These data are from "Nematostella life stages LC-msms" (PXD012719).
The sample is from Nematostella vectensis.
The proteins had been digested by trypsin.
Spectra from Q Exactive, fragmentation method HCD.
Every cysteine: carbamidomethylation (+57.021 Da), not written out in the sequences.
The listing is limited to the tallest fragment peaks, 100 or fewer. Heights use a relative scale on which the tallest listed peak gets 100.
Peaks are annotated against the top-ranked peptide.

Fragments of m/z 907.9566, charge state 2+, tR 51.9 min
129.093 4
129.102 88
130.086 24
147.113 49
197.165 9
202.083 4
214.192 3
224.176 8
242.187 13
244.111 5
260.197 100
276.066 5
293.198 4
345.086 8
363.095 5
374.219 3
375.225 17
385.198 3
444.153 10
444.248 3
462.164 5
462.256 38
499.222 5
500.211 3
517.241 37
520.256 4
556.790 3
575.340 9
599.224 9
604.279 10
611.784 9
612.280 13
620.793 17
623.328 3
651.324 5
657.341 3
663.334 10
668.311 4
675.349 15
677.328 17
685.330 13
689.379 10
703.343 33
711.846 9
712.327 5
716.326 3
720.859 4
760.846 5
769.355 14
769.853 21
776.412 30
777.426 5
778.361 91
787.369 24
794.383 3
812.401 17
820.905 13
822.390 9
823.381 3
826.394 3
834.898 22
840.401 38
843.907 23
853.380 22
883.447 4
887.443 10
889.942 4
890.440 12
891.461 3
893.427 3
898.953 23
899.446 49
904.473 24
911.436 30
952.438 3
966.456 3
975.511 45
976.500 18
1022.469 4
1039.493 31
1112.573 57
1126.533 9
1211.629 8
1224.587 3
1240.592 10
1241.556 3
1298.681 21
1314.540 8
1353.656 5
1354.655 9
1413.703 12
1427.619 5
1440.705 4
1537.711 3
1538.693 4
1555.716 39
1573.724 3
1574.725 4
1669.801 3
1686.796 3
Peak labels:
147.113  y1 +K
260.197  y2 +I
375.225  y3 +D
462.256  y4 +S
575.340  y5 +L
689.379  y6 +N
776.412  y7 +S
904.473  y8 +Q
975.511  y9 +A
1112.573  y10 +H
556.790  y10 2+
1211.629  y11 +V
1298.681  y12 +S
1413.703  y13 +D
1573.724  y14 +C
787.369  y14 2+
1686.796  y15 +L
843.907  y15 2+
242.187  b2 +KL
517.241  b4 +CD
604.279  b5 +S
703.343  b6 +V
840.401  b7 +H
911.436  b8 +A
1039.493  b9 +Q
520.256  b9 2+
1126.533  b10 +S
1240.592  b11 +N
620.793  b11 2+
1353.656  b12 +L
677.328  b12 2+
1440.705  b13 +S
720.859  b13 2+
1555.716  b14 +D
778.361  b14 2+
834.898  b15 2+ +I
129.102  y1-H2O
130.086  y1-NH3
444.248  y4-H2O
887.443  y8-NH3
1669.801  y15-NH3
224.176  b2-H2O
385.198  b3-NH3
500.211  b4-NH3
685.330  b6-H2O
822.390  b7-H2O
823.381  b7-NH3
893.427  b8-H2O
1022.469  b9-NH3
611.784  b11-H2O 2+
612.280  b11-NH3 2+
711.846  b13-H2O 2+
712.327  b13-NH3 2+
1537.711  b14-H2O
1538.693  b14-NH3
769.355  b14-H2O 2+
769.853  b14-NH3 2+
826.394  b15-NH3 2+
214.192  a2
374.219  a3
675.349  a6
883.447  a8
898.953  p-H2O 2+
899.446  p-NH3 2+
202.083  int. SN
276.066  int. CD
345.086  int. CDS-H2O
363.095  int. CDS
462.164  int. CDSV
1574.725  y14 isotope
Candidate sequences:
  KLCDSVHAQSNLSDIK | confident
Modifications: only the fixed ones | Elemental formula: C75H127N23O27S | Calculated monoisotopic mass: 1813.8992 Da | Precursor mass error: -0.3 ppm | Backbone bonds with an ion: 15 of 15 | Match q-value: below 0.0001 | Precursor neutral mass: 1813.899 Da